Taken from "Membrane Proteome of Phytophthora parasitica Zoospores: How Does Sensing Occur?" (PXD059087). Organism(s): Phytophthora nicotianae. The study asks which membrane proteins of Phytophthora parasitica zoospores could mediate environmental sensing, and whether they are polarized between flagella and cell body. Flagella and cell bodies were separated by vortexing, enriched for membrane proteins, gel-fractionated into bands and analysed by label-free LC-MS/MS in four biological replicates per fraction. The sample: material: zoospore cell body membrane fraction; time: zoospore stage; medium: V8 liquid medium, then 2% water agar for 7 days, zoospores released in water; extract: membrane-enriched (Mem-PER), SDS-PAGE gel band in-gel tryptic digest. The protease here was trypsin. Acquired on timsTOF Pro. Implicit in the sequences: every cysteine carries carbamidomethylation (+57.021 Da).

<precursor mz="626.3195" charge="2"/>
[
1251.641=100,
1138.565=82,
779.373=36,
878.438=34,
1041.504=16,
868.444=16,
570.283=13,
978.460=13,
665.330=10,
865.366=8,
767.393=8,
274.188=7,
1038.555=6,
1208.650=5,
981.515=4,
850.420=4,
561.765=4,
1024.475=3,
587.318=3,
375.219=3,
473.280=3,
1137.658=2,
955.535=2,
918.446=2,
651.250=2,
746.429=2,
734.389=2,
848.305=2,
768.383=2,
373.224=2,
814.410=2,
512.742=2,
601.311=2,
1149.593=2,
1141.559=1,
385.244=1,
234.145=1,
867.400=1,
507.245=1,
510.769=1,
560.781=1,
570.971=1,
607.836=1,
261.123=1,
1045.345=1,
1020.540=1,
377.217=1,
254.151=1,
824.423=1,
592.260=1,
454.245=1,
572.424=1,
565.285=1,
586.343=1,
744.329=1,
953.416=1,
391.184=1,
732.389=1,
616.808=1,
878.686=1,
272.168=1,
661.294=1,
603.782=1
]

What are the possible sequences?
IPYVNFEDVR
Assignment confidence: secure

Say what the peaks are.
261.123 is internal PY | 274.188 is y2 | 473.280 is b4 | 512.742 is y8-NH3²⁺ | 560.781 is y9-H2O²⁺ | 587.318 is b5 | 665.330 is y5 | 734.389 is b6 | 779.373 is y6 | 878.438 is y7 | 978.460 is b8 | 1024.475 is y8-NH3 | 1041.504 is y8 | 1138.565 is y9 | 1251.641 is precursor
Probably mixed in: LTGITTYLADGK [z=2] - 385.244 is b4 | 767.393 is y7 | 868.444 is y8 | 1038.555 is y10